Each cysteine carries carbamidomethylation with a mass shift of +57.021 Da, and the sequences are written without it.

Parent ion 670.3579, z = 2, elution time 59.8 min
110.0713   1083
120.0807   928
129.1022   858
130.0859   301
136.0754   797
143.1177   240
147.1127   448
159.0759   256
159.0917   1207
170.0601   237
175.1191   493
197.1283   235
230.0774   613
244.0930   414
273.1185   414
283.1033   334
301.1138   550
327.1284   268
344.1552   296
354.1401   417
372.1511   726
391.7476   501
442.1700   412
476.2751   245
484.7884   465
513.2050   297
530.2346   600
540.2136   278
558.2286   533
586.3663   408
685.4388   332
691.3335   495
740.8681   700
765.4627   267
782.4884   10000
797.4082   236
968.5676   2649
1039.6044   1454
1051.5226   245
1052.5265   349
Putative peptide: GDGAAWPVQGLIR (99%)
Formula: C60H94N18O17 | Monoisotopic mass: 1338.7044 Da | Mass error: -2.4 ppm | Bond coverage: 7 of 12 | Observed mass: 1338.701 Da | Cleavage: one end was not made by the enzyme
Peak identities:
110.0713   1083 (?)
120.0807   928 (?)
129.1022   858 (?)
130.0859   301 (?)
136.0754   797 (?)
143.1177   240 (?)
147.1127   448 (?)
159.0759   256 (?)
159.0917   1207 (Imm-W)
170.0601   237 (?)
175.1191   493 (y1+)
197.1283   235 (internal PV)
230.0774   613 (b3+)
244.0930   414 (internal DGA)
273.1185   414 (a4+)
283.1033   334 (b4-H2O+)
301.1138   550 (b4+)
327.1284   268 (?)
344.1552   296 (a5+)
354.1401   417 (b5-H2O+)
372.1511   726 (b5+)
391.7476   501 (y7++)
442.1700   412 (?)
476.2751   245 (y8-NH3++)
484.7884   465 (y8++)
513.2050   297 (?)
530.2346   600 (a6+)
540.2136   278 (?)
558.2286   533 (b6+)
586.3663   408 (y5+)
685.4388   332 (y6+)
691.3335   495 (?)
740.8681   700 (?)
765.4627   267 (y7-NH3+)
782.4884   10000 (y7+)
797.4082   236 (?)
968.5676   2649 (y8+)
1039.6044   1454 (y9+)
1051.5226   245 (?)
1052.5265   349 (?)

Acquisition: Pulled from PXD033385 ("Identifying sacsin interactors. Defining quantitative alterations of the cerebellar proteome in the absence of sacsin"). The study's record names Homo sapiens and Mus musculus. The sample: strain: C57BL/6; material: cerebellum; genotype: Sacs knockout; extract: whole tissue lysate (8 M urea); method: Orbitrap Exploris 480. Cleavage enzyme: trypsin. Which fragmentation method? HCD.